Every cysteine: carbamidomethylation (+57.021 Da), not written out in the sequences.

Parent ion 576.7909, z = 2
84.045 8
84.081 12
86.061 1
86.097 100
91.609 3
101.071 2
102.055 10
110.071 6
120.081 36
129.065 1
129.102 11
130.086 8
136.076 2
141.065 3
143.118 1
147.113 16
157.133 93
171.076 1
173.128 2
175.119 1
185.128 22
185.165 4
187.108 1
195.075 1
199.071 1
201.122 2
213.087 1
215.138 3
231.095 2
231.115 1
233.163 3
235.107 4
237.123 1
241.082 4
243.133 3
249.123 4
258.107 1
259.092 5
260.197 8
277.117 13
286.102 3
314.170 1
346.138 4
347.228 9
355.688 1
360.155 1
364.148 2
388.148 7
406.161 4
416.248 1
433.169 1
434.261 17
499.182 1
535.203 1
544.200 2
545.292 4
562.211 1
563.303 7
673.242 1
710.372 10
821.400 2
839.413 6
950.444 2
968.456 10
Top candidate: AIEEFESSLK
Probability: 0.99
PTMs: none | Theoretical neutral mass: 1151.5710 Da | Error: -3.3 ppm | Intensity explained: 90% | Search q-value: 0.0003 | Taxon: Homo sapiens | Observed mass: 1151.567 Da
Fragment assignments: [(84.045, "immonium E-H2O"), (84.081, "immonium K-NH3"), (86.097, "immonium L/I"), (102.055, "immonium E"), (120.081, "immonium F"), (129.102, "y(1)-H2O"), (130.086, "y(1)-NH3"), (147.113, "y(1)"), (157.133, "a(2)"), (173.128, "internal-SL-CO"), (185.128, "b(2)"), (201.122, "internal-SL"), (215.138, "internal-IE-CO"), (231.095, "internal-EE-CO"), (241.082, "internal-EE-H2O"), (243.133, "internal-IE"), (249.123, "internal-EF-CO"), (259.092, "internal-EE"), (260.197, "y(2)"), (277.117, "internal-EF"), (314.170, "b(3)"), (346.138, "internal-FES-H2O"), (347.228, "y(3)"), (355.688, "y(6)++"), (364.148, "internal-FES"), (388.148, "internal-EEF-H2O"), (406.161, "internal-EEF"), (416.248, "y(4)-H2O"), (434.261, "y(4)"), (535.203, "internal-EEFE"), (545.292, "y(5)-H2O"), (563.303, "y(5)"), (710.372, "y(6)"), (821.400, "y(7)-H2O"), (839.413, "y(7)"), (950.444, "y(8)-H2O"), (968.456, "y(8)")]

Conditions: Sample: Homo sapiens. Experimental condition: material: skin, inner arm (sun-protected). Digestion was done with trypsin. MS used: LTQ Orbitrap Velos.